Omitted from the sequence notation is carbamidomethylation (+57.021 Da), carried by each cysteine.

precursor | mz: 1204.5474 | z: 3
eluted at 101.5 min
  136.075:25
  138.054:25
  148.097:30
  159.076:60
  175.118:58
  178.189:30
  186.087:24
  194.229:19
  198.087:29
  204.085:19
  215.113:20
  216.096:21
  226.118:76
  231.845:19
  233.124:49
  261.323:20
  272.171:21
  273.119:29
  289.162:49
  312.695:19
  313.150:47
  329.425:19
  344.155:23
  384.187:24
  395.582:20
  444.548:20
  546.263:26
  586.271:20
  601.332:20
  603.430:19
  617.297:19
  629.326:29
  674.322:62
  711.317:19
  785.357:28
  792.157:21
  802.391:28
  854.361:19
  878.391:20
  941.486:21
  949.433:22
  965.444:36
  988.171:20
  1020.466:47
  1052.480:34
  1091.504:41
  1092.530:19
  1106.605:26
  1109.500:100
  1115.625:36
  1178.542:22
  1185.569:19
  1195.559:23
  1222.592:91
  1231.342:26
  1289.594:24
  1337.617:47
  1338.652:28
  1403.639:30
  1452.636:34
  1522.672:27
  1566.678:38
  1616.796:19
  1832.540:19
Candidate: no reliable match
Precursor neutral mass: 3610.620 Da

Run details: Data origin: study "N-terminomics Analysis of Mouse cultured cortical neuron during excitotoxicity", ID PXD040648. The sample is from Mus musculus. Proteolytic enzyme: trypsin. The instrument was LTQ Orbitrap, and the fragmentation method was HCD.